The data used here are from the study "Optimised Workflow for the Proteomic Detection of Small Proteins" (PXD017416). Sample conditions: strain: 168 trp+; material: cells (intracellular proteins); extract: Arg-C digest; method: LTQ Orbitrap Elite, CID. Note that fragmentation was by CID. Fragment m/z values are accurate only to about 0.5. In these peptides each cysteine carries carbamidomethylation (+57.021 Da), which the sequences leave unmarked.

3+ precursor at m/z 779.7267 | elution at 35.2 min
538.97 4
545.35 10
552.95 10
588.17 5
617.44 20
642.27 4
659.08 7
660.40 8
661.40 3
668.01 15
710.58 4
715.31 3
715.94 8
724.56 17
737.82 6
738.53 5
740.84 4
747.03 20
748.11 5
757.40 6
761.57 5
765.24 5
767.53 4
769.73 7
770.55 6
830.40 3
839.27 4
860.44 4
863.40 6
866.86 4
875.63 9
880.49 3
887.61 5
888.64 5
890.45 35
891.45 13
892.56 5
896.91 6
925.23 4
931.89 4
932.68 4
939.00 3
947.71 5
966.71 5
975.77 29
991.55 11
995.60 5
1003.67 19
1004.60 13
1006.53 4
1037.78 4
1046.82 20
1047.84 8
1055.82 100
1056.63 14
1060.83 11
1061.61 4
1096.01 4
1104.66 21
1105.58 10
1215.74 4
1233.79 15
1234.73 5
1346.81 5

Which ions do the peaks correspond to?
545.35  y5
552.95  y10²⁺ or b9²⁺
617.44  y11²⁺ or b10²⁺
660.40  y6
661.40  y6 isotope
668.01  b11²⁺
724.56  b12²⁺
747.03  y19³⁺
863.40  b7
875.63  y15²⁺
890.45  y8
891.45  y8 isotope
947.71  b16²⁺
975.77  y17²⁺
991.55  b8
1003.67  y9
1004.60  y9 isotope
1046.82  y18-H2O²⁺
1055.82  y18²⁺
1060.83  b18²⁺
1104.66  y10 or b9
1233.79  y11 or b10
1346.81  y12

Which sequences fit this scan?
VKCSICDKIETIDDDTLIAK, 0.99

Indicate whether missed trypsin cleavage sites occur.
Cleavage was missed after K2 and K8, for a total of 2.

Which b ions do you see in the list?
b7, b8, b11, b12, b16 and b18.

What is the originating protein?
Uncharacterized protein YlaI (ylaI, O07633), residues 4 to 23.